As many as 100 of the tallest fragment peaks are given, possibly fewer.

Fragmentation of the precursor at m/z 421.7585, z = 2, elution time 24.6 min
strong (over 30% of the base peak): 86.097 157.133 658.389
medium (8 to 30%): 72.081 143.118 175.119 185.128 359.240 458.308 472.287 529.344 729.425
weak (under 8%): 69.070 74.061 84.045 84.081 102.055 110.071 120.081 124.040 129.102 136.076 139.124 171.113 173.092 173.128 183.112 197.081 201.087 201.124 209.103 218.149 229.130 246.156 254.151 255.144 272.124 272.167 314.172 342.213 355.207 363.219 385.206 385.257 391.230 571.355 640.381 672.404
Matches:
1. IAEAVLAR | 99%
PTMs: none | Molecular formula: C37H67N11O11 | Bonds covered: 7 of 7 | Source protein: 6-phosphogluconate dehydrogenase, decarboxylating (SMACR_02832, A0A8S9A005) | Protein positions: 282-289 | Protein's organism: Sordaria macrospora | Neutral mass: 841.502 Da | Termini: one end was not made by the enzyme | Order taken from the database: none
Peaks accounted for:
ion	m/z
imm(V)	72.081
imm(E-H2O)	84.045
imm(L/I)	86.097
imm(E)	102.055
int(AV-CO)	143.118
a(2)	157.133
int(AV)	171.113
int(AE-CO)	173.092
y(1)	175.119
b(2)	185.128
int(AE)	201.087
y(2)-NH3	229.130
y(2)	246.156
int(AEA)	272.124
b(3)	314.172
y(3)-NH3	342.213
y(3)	359.240
b(4)	385.206
y(4)	458.308
y(5)	529.344
y(6)-H2O	640.381
y(6)	658.389
y(7)	729.425

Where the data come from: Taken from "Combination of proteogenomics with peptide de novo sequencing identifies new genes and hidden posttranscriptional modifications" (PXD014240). Source species: Sordaria macrospora. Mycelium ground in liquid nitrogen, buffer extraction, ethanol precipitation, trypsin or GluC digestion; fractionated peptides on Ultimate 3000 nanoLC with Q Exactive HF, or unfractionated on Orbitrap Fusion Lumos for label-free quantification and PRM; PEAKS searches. The protease used was trypsin.